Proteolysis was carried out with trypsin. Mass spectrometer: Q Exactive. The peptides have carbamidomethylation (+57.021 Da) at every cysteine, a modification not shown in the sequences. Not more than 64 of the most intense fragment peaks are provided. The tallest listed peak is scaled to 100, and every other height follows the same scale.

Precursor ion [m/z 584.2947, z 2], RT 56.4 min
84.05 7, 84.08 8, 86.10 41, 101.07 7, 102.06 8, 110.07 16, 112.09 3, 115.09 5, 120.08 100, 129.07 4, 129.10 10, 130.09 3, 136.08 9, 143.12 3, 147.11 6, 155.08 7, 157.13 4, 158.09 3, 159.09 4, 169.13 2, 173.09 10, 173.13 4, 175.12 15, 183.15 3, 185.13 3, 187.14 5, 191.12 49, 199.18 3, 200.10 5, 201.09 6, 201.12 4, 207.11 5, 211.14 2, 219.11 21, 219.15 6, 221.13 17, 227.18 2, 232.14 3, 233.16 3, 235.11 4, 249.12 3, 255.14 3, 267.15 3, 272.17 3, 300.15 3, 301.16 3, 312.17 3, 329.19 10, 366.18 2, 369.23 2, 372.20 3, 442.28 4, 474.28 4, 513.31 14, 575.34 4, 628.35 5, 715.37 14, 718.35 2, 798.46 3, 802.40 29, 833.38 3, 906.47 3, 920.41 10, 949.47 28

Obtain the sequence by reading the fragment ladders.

Neutral mass 1166.575 Da (precursor m/z 584.2947, 2+).

The y series is read from the C-terminus and starts from water plus a proton (19.018):
y1 175.12: +156.10 = R
y2 272.17: +97.05 = P
y3 329.19: +57.02 = G
y4 442.28: +113.09 = L/I
y5 513.31: +71.03 = A
y6 628.35: +115.04 = D
y7 715.37: +87.02 = S
y8 802.40: +87.03 = S
y9 949.47: +147.07 = F
How far from the last y ion to MH+? 218.11 = a gap, perhaps A + F

The b ions, taken from the N-terminus, build up from a proton (1.007):
b2 219.11: +218.10 = a gap, perhaps A + F
b3 366.18: +147.07 = F

From these steps alone: {218.10}FSSDALGPR. L is written for L/I.

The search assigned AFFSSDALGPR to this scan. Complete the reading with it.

218.10 Da is AF, whose residues add up to 218.106.
Calculated mass 1166.572 Da; observed 1166.575 Da.

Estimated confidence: very strong
Fragment annotation: imm F at 120.08, a2 at 191.12, imm L/I at 86.10, y8 at 802.40, y9 at 949.47, b2 at 219.11, y1 at 175.12, y5 at 513.31, y7 at 715.37, y3 at 329.19, int. GP at 155.08, int. FS-CO at 207.11, y6 at 628.35, int. FS at 235.11, y4 at 442.28, int. AL-CO at 157.13, int. AL at 185.13, imm R-NH3 at 112.09, y2 at 272.17, y1-NH3 at 158.09, y3-NH3 at 312.17, y2-NH3 at 255.14, int. DAL at 300.15, b3 at 366.18